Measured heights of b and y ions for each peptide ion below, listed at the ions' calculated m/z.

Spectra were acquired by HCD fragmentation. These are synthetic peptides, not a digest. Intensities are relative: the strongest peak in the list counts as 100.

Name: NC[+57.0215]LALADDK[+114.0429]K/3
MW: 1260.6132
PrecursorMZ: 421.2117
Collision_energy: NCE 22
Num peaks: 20
147.113 5 y1
195.129 3 y2++
252.642 13 y3++
275.081 77 b2
310.156 6 y4++
345.674 27 y5++
388.165 38 b3
389.251 10 y2
437.735 31 y7++
459.202 78 b4
494.277 25 y8++
504.278 21 y3
572.286 46 b5
574.292 100 y9++
619.305 75 y4
643.323 7 b6
690.342 92 y5
758.350 2 b7
803.426 30 y6
874.463 13 y7

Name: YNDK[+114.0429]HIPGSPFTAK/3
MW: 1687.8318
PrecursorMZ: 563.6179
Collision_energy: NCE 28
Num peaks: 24
147.113 4 y1
218.150 2 y2
278.114 5 b2
319.198 2 y3
386.672 16 b5++
393.140 2 b3
402.716 60 y8++
443.214 15 b6++
459.258 2 y9++
466.266 1 y4
527.788 1 y10++
563.319 12 y5
563.767 2 b9++
635.278 1 b4
648.857 6 y11++
650.351 4 y6
706.370 11 y12++
707.372 14 y7
736.352 1 b12++
763.392 15 y13++
772.337 34 b5
804.425 100 y8
885.421 18 b6
917.509 3 y9

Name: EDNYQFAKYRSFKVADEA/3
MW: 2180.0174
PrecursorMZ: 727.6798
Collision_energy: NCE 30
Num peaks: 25
219.098 15 y2
245.077 74 b2
334.124 15 y3
359.120 50 b3
405.162 9 y4
511.767 6 y9++
522.183 15 b4
593.299 29 y10++
632.325 6 y6
657.346 32 y11++
692.865 47 y12++
766.399 100 y13++
775.357 9 b12++
830.428 88 y14++
839.405 15 b13++
866.425 12 y8
888.939 12 b14++
911.960 47 y15++
924.457 21 b15++
968.981 29 y16++
981.971 18 b16++
1026.495 12 y17++
1046.492 6 b17++
1185.590 6 y10
1313.685 6 y11

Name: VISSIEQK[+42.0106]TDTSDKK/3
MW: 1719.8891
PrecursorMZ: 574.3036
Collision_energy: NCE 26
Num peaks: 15
147.113 2 y1
213.160 8 b2
275.208 2 y2
546.780 2 y9++
578.314 3 y5
611.302 4 y10++
667.844 5 y11++
693.341 2 y6
711.360 6 y12++
754.876 100 y13++
794.389 4 y7
811.418 11 y14++
964.495 2 y8
1092.553 1 y9
1221.596 2 y10

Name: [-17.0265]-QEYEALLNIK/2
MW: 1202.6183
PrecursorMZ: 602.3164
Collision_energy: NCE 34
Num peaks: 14
147.113 24 y1
241.082 12 b2
260.197 26 y2
300.708 2 y5++
374.240 55 y3
404.145 43 b3
487.324 79 y4
533.188 36 b4
600.408 63 y5
604.225 22 b5
671.445 100 y6
717.309 3 b6
800.488 37 y7
963.551 6 y8